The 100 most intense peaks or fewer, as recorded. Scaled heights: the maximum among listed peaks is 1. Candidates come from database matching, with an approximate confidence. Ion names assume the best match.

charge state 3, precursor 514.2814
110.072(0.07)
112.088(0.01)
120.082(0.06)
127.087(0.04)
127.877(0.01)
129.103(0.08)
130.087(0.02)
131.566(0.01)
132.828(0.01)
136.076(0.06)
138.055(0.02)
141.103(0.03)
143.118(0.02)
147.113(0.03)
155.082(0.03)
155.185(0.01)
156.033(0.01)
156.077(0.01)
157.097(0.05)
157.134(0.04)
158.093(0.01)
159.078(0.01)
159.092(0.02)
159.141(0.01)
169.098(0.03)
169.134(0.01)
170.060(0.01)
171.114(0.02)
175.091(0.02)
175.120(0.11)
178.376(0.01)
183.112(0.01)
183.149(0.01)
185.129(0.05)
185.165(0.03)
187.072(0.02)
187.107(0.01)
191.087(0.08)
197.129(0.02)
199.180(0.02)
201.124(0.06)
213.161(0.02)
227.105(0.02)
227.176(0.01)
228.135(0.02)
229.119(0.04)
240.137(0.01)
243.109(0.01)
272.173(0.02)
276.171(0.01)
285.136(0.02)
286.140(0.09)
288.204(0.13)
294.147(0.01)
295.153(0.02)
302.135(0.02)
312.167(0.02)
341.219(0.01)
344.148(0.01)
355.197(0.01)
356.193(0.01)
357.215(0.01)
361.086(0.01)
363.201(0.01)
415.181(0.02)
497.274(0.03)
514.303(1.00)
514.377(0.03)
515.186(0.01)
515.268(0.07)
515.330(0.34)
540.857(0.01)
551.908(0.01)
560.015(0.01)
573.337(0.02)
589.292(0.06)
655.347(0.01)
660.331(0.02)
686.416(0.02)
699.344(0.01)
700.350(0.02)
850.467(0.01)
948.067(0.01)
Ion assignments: 175.120 y1, 286.140 y5-H2O++, 589.292 y5, 660.331 y6, 295.153 y5++, 276.171 y2, 112.088 imm R-NH3, 363.201 y3, 243.109 b2, 356.193 b3, 655.347 b6, 158.093 y1-NH3
First choice: NQILDAILAPESTR (99%)
Molecular formula: C66H113N19O23 | Calculated monoisotopic mass: 1539.8257 Da | Mass error: -2.1 ppm | Bond coverage: 8 of 13 | Precursor neutral mass: 1539.822 Da | Residues the ladder does not order: N1-Q2, L4-A6, P10-E11

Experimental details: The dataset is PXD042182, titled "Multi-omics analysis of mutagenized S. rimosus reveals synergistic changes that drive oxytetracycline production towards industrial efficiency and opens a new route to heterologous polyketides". Origin (species): Streptomyces rimosus subsp. rimosus. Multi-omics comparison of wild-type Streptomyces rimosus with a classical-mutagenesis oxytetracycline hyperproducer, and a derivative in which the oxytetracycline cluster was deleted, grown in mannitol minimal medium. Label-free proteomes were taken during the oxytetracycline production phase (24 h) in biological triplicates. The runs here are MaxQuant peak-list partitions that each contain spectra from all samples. The sample: material: cells. Enzymatic digestion was performed using trypsin. Mass spectrometer used: Q Exactive HF. Processing: isotope clusters collapsed and converted to charge 1; other peaks left as measured.